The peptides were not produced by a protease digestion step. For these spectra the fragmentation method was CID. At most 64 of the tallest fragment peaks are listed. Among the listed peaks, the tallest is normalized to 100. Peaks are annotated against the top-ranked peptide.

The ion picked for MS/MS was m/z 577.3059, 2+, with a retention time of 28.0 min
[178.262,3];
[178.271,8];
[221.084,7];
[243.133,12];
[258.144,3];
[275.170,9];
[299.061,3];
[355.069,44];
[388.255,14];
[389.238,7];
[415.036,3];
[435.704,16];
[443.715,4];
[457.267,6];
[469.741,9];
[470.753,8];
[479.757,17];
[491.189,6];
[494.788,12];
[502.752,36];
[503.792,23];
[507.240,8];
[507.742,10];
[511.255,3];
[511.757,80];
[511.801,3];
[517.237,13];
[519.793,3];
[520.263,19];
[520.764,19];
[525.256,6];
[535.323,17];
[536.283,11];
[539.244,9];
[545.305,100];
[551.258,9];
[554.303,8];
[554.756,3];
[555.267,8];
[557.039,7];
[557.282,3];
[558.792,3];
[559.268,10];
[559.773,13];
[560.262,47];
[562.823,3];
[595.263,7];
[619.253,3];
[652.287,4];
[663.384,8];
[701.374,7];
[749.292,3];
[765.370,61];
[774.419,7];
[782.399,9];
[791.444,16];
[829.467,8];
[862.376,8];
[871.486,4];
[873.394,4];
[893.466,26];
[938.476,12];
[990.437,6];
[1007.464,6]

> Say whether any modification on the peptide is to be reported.
Yes, list oxidation on M3.

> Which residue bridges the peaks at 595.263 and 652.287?
Difference 57.024, in line with glycine (G) (residue mass 57.021).

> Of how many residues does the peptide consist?
9 amino acid residues.

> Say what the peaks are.
389.238 [y3], 595.263 [b4], 652.287 [b5], 765.370 [b6], 893.466 [b7], 511.757 [b8(2+)], 243.133 [y2-H2O], 701.374 [b6-CH4SO], 829.467 [b7-CH4SO], 502.752 [b8-H2O(2+)], 545.305 [precursor-CH4SO(2+)]

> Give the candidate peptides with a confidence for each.
  RYM[+15.9949]QGLKEL 99%
Probably co-isolated: NTM[+15.9949]QQFLQK/2 at m/z 577.29, with 275.170 [y2], 388.255 [y3], 491.189 [b4], 535.323 [y4], 619.253 [b5], 663.384 [y5], 791.444 [y6], 938.476 [y7], 1007.464 [b8]